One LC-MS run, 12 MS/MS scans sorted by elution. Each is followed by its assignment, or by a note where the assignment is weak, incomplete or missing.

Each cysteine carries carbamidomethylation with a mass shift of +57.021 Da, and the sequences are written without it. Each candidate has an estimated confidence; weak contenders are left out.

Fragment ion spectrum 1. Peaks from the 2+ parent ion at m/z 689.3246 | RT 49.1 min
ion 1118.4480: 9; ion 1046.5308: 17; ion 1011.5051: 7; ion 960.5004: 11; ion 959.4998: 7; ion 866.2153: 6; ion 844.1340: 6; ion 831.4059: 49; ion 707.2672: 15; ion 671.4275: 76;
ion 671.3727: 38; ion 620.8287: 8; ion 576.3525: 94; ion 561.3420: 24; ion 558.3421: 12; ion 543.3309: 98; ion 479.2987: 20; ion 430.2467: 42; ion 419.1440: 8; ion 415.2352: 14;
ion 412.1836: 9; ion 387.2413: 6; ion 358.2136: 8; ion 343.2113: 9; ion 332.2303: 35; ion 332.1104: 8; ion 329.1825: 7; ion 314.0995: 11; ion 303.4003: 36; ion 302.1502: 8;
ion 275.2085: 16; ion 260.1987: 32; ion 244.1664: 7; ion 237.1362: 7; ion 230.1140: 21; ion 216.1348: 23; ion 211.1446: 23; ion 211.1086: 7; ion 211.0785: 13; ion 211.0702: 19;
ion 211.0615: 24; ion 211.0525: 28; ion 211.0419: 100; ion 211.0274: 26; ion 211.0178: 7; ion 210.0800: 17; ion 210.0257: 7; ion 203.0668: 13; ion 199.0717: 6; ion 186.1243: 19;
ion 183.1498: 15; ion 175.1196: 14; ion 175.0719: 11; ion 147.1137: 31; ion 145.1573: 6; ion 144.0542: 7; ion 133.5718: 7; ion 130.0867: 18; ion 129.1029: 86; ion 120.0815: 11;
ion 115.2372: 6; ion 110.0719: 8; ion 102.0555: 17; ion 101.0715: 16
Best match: DSESKCPANELK (confident)
Mass error: +7.6 ppm | Protein match: Probable cytochrome P450 12a4, mitochondrial (Cyp12a4, Q9VE00) | Taxon: Drosophila melanogaster
Fragment assignments:
102.0555: imm E
129.1029: y1-H2O
130.0867: y1-NH3
147.1137: y1
175.0719: a2
203.0668: b2
260.1987: y2
314.0995: b3-H2O
332.1104: b3
419.1440: b4
671.3727: y6
707.2672: b6
831.4059: y7
959.4998: y8
1046.5308: y9
1118.4480: b10

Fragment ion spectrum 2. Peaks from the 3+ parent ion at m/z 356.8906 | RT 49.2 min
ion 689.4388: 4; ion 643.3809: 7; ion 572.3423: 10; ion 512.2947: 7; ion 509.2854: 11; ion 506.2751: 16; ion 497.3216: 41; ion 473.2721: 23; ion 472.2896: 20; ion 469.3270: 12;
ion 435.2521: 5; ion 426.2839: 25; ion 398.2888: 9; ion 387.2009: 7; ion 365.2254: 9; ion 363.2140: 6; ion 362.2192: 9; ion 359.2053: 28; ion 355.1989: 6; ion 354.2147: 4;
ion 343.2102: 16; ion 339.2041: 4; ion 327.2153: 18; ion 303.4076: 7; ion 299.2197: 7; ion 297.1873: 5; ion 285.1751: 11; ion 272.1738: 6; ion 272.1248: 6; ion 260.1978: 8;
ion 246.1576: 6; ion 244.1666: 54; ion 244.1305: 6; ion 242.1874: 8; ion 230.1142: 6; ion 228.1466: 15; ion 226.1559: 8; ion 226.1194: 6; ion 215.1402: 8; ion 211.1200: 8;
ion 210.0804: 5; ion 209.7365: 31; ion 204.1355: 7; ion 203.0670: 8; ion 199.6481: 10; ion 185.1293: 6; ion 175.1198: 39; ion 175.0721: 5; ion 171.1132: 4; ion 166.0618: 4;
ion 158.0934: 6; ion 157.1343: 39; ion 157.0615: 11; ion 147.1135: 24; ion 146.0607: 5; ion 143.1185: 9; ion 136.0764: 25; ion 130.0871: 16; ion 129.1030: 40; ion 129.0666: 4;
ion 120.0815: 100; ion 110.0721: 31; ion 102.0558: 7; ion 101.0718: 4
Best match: ARVVAVTQPK (confident)
Mass error: +4.5 ppm | Protein match: Large ribosomal subunit protein uL10m (mRpL10, Q9VPL3) | Taxon: Drosophila melanogaster
Fragment assignments:
101.0718: imm Q
129.1030: y1-H2O
130.0871: y1-NH3
147.1135: y1
211.1200: b2-NH3
226.1559: y2-H2O
228.1466: b2
244.1666: y2
299.2197: a3
327.2153: b3
354.2147: y3-H2O
355.1989: y3-NH3
363.2140: y7-NH3^2
398.2888: a4
426.2839: b4
469.3270: a5
473.2721: y4
497.3216: b5
572.3423: y5
643.3809: y6

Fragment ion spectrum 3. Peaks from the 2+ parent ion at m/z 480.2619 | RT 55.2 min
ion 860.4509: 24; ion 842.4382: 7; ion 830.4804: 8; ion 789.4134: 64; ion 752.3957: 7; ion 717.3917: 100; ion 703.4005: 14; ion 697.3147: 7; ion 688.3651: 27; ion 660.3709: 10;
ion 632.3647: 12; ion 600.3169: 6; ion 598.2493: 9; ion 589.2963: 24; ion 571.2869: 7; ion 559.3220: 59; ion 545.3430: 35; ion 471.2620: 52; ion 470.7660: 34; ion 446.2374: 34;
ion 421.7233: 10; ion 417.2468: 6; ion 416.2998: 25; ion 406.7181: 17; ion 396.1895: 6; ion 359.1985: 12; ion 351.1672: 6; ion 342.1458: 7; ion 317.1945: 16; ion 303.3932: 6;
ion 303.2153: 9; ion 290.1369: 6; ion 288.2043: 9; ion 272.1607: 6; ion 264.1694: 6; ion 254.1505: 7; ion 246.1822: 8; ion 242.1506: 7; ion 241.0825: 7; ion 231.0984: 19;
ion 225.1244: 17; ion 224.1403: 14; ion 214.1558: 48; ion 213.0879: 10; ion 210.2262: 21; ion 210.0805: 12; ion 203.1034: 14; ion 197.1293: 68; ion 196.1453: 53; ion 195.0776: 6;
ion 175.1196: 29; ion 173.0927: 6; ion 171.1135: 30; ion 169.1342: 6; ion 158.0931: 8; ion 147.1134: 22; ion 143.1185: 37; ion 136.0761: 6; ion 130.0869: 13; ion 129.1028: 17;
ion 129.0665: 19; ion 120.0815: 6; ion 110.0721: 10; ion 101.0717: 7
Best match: LTGELAEAR (likely) or LGTELAEAR (unlikely)
Fragment assignments (first sequence):
158.0931: y1-NH3
175.1196: y1
197.1293: b2-H2O
254.1505: b3-H2O
272.1607: b3
446.2374: y4
471.2620: prec-H2O^2
559.3220: y5
688.3651: y6
Looks chimeric with: QIGDELRK (2+), giving y1 147.1134, b2 242.1506, y2 303.2153, y3 416.2998, y4 545.3430, y5 660.3709, y6 717.3917, y7 830.4804

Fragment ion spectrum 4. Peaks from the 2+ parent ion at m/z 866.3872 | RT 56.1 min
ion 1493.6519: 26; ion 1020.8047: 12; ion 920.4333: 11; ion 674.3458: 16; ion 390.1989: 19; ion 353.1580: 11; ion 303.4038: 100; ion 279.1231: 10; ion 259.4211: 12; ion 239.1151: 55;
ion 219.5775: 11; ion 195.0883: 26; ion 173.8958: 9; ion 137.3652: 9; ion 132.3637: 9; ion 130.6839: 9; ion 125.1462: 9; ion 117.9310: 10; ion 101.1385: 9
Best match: THNCGELTSNDINEK (probable)
Mass error: +4.0 ppm | Protein match: Aspartyl-tRNA synthetase, mitochondrial, isoform D (AspRS-m, M9PDL2) | Taxon: Drosophila melanogaster
Fragment assignments:
239.1151: b2
353.1580: b3
390.1989: y3
920.4333: y8
1493.6519: y13

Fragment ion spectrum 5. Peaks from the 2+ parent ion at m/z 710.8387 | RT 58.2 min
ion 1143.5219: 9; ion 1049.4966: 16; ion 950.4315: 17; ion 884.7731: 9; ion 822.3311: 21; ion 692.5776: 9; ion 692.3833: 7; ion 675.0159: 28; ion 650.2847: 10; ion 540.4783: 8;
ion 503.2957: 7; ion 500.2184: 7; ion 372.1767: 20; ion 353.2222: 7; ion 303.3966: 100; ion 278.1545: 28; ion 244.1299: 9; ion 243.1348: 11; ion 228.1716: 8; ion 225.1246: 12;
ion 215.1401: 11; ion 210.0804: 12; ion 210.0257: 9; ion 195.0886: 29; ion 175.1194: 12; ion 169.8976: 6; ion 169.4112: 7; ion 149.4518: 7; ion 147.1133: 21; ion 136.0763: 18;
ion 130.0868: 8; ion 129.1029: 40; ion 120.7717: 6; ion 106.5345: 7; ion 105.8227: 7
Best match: ELEVKGDEQDMK (confident)
Mass error: +5.4 ppm | Protein match: LD05679p (Lipt1, Q8SX78) | Taxon: Drosophila melanogaster
Fragment assignments:
129.1029: y1-H2O
130.0868: y1-NH3
147.1133: y1
215.1401: a2
225.1246: b2-H2O
243.1348: b2
278.1545: y2
372.1767: b3
650.2847: y5
822.3311: y7
950.4315: y8
1049.4966: y9
1143.5219: b10

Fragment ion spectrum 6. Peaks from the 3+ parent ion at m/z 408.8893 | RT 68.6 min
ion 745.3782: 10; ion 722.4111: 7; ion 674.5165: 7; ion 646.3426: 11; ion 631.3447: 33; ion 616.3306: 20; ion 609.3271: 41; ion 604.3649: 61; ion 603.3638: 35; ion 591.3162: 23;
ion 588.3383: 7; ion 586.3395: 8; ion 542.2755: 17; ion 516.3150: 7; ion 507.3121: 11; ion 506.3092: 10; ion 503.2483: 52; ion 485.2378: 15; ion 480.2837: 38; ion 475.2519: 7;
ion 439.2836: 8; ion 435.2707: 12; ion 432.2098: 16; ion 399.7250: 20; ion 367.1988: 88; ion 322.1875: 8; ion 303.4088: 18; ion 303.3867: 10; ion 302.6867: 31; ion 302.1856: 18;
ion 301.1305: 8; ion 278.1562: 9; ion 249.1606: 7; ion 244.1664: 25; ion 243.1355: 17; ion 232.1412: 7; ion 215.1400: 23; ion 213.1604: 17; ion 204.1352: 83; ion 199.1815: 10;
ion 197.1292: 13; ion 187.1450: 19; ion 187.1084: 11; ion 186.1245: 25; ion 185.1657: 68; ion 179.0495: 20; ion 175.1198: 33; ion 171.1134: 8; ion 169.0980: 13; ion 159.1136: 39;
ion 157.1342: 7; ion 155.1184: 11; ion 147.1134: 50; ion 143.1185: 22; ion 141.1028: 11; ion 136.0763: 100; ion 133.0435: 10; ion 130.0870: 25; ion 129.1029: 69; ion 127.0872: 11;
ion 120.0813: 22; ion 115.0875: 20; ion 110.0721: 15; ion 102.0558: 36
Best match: KSSEALEIYGK (confident)
Mass error: +5.1 ppm | Protein match: Leucine-rich PPR motif-containing protein, mitochondrial (bsf, Q9VJ86) | Taxon: Drosophila melanogaster
Fragment assignments:
102.0558: imm E
129.1029: y1-H2O
130.0870: y1-NH3
136.0763: imm Y
147.1134: y1
186.1245: y2-H2O
187.1084: y2-NH3
204.1352: y2
367.1988: y3
432.2098: b4
475.2519: a5
480.2837: y4
485.2378: b5-H2O
503.2483: b5
588.3383: a6
591.3162: y5-H2O
609.3271: y5
616.3306: b6
722.4111: y6
745.3782: b7

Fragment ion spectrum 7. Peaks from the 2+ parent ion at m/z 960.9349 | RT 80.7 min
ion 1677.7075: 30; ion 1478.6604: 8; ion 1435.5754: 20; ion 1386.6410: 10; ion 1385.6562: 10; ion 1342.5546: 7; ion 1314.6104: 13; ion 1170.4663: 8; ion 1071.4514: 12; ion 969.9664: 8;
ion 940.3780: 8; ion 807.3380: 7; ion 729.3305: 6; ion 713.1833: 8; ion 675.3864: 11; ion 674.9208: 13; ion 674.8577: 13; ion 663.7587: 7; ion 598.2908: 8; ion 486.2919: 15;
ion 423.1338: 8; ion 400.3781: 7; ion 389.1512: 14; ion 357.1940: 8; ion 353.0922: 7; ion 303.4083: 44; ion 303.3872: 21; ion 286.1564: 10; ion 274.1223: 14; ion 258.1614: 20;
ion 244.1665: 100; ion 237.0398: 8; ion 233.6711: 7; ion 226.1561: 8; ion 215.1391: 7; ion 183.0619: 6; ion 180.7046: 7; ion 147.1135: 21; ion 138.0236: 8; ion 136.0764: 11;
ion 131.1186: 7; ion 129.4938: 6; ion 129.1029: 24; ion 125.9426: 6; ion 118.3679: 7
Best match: ICDFAGCENRPDLEPK (probable)
Mass error: +2.4 ppm | Protein match: HL04814p (slf, Q8SZK9) | Taxon: Drosophila melanogaster
Fragment assignments:
129.1029: y1-H2O
147.1135: y1
226.1561: y2-H2O
244.1665: y2
274.1223: b2
389.1512: b3
423.1338: CDF internal
486.2919: y4
1314.6104: y11
1385.6562: y12
1435.5754: b12
1677.7075: b14

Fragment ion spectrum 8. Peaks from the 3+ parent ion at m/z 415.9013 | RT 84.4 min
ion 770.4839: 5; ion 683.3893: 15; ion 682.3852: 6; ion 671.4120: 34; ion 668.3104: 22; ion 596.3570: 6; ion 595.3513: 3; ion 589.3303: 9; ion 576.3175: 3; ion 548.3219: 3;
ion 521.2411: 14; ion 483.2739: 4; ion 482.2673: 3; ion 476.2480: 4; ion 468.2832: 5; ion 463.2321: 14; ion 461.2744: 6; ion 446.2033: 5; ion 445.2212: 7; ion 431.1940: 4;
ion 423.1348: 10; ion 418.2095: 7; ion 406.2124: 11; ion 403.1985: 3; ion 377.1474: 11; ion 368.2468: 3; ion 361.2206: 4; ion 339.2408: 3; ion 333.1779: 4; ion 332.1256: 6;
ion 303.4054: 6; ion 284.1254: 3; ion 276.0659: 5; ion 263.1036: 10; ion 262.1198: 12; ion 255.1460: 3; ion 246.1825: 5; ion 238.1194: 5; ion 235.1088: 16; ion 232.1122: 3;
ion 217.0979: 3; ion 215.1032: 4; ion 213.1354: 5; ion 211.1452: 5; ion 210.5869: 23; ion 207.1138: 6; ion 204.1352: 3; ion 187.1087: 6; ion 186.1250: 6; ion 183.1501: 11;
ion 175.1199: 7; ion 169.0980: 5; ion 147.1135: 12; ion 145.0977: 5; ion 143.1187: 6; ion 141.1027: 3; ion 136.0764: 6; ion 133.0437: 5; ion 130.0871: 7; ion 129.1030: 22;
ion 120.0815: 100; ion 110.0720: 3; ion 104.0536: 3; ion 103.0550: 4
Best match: VDFNVPIKEGK (confident)
Mass error: +4.5 ppm | Protein match: Phosphoglycerate kinase (Pgk, Q01604) | Taxon: Drosophila melanogaster
Fragment assignments:
120.0815: imm F
129.1030: y1-H2O
130.0871: y1-NH3
147.1135: y1
186.1250: y2-H2O
187.1087: a2
204.1352: y2
215.1032: b2
333.1779: y3
339.2408: PIK internal
377.1474: DFN internal
461.2744: y4
468.2832: PIKE internal
671.4120: y6
770.4839: y7
Looks chimeric with: KYNGIFDCVK (3+), giving y2 246.1825, b3 406.2124, b4 463.2321, y4 521.2411, b5 576.3175, y5 668.3104

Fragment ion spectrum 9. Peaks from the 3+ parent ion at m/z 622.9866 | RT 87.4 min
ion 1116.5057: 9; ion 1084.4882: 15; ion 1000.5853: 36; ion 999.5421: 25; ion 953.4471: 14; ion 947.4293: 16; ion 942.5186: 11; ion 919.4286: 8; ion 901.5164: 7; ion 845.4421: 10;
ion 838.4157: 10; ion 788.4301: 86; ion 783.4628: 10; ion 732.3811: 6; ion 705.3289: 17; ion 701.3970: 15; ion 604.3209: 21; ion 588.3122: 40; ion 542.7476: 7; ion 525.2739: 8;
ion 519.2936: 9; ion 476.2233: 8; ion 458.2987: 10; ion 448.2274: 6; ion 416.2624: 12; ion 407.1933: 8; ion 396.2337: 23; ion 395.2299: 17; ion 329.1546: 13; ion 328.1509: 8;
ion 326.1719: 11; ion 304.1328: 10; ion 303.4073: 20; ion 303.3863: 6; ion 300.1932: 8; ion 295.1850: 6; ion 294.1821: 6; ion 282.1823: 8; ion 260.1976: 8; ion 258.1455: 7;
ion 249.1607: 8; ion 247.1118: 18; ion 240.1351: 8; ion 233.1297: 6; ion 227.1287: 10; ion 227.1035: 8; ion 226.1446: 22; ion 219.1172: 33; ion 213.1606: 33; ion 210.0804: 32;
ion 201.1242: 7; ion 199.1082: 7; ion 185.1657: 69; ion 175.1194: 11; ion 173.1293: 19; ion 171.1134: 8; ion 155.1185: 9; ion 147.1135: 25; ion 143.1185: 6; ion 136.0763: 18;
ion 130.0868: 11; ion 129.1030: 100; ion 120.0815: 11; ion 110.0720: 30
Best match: FERDDGQVHPLDPTKL (probable)
Mass error: +5.8 ppm | Protein match: GH04973p (Dmel\CG10194, Q9VIV6) | Taxon: Drosophila melanogaster
Fragment assignments:
110.0720: imm H
120.0815: imm F
260.1976: y2
458.2987: y4
542.7476: b9^2
705.3289: b12^2
783.4628: y7
919.4286: a8
947.4293: b8
1084.4882: b9

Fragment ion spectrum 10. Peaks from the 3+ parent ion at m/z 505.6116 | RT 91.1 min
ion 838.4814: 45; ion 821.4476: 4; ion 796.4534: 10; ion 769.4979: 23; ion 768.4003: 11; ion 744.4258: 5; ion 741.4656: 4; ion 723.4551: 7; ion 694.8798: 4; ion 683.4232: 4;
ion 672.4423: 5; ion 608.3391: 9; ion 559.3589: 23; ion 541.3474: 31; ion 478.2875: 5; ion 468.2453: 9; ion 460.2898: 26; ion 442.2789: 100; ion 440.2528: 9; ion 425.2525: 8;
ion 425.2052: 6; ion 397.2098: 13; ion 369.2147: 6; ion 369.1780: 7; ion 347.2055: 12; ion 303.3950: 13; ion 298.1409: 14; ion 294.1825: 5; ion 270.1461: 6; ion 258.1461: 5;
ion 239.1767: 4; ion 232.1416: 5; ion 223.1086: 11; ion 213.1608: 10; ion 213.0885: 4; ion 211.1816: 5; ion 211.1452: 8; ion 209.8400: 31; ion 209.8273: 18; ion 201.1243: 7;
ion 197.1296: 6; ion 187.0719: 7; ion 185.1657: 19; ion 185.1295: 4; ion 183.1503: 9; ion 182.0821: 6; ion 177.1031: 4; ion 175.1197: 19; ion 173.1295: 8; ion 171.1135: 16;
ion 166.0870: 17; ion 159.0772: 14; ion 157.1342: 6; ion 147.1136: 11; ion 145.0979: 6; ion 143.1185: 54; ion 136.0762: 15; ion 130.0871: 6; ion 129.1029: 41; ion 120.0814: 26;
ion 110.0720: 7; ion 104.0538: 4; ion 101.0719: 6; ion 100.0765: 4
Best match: DAISMIHRPVTFK (probable)
Mass error: +3.6 ppm | Protein match: CG2124 (CG2124, Q86CW2) | Taxon: Drosophila melanogaster
Fragment assignments:
104.0538: imm M
110.0720: imm H
120.0814: imm F
129.1029: y1-H2O
130.0871: y1-NH3
147.1136: y1
159.0772: a2
187.0719: b2
294.1825: y2
369.1780: b4-H2O
608.3391: y10^2

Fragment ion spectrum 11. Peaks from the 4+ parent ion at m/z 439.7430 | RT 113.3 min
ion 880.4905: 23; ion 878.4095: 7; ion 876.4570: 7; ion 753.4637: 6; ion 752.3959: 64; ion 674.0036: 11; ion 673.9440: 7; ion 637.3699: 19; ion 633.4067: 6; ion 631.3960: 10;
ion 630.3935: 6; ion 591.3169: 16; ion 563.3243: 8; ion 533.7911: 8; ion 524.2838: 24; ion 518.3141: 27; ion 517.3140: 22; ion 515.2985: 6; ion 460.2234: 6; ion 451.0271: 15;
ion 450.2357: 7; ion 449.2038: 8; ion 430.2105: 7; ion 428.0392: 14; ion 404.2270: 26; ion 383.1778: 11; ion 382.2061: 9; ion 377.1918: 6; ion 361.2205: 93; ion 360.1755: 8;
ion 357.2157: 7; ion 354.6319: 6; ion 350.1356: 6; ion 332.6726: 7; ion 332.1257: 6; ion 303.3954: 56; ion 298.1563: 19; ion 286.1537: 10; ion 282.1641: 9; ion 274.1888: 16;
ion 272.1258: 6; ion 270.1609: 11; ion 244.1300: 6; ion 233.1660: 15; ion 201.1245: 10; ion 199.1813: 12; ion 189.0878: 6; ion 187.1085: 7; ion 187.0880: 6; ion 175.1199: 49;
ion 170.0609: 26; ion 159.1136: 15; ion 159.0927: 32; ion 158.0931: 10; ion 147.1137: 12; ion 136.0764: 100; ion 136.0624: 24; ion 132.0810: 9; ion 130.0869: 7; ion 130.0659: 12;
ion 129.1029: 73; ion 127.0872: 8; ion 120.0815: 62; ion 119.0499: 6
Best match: IKDSFVWKDLYSVR (confident)
Mass error: +4.2 ppm | Protein match: Electron transfer flavoprotein-ubiquinone oxidoreductase (Etf-QO, Q7JWF1) | Taxon: Drosophila melanogaster
Fragment assignments:
120.0815: imm F
136.0764: imm Y
158.0931: y1-NH3
159.0927: imm W
159.1136: SV-CO internal
175.1199: y1
187.1085: SV internal
244.1300: KD internal
274.1888: y2
286.1537: VW internal
332.1257: DSF-H2O internal
350.1356: DSF internal
357.2157: b3
361.2205: y3
430.2105: WKD internal
449.2038: DSFV internal
524.2838: y4
533.7911: y8^2
563.3243: a5
591.3169: b5
637.3699: y5
752.3959: y6
876.4570: b7
880.4905: y7

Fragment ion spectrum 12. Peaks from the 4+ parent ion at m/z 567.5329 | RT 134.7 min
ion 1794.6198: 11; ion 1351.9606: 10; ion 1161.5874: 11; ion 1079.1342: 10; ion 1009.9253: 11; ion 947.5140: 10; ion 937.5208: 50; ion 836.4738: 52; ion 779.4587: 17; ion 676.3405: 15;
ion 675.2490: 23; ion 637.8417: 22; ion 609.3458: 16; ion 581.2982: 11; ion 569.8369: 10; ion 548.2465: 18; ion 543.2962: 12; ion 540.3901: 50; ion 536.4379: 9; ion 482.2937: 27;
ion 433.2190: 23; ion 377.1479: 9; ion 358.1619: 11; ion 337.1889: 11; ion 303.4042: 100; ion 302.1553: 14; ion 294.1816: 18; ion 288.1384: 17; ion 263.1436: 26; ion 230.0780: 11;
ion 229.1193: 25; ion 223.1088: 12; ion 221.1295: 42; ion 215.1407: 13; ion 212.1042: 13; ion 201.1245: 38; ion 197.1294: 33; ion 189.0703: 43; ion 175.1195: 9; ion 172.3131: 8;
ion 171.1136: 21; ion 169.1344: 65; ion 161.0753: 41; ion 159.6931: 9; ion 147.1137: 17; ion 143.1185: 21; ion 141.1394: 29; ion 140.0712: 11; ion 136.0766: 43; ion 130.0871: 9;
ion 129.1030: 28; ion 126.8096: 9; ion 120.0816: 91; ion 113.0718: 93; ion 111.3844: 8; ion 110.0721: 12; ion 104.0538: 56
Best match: GMVETFNDVLEDIKKDNGSR (probable)
Mass error: +5.5 ppm | Protein match: SD19268p (Dmel\CG8778, A1Z934) | Taxon: Drosophila melanogaster
Fragment assignments:
104.0538: imm M
120.0816: imm F
161.0753: a2
175.1195: y1
189.0703: b2
288.1384: b3
358.1619: LED internal
377.1479: FND internal
433.2190: y4
548.2465: y5
581.2982: y10^2
637.8417: y11^2
676.3405: y6
1161.5874: y10

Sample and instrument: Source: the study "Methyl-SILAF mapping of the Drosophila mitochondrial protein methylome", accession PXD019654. The sample comes from Drosophila melanogaster. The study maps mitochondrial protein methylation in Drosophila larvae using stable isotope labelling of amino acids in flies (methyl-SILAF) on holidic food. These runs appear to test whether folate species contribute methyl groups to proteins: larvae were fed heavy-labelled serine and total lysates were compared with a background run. The protease here was trypsin. Fragmentation: HCD.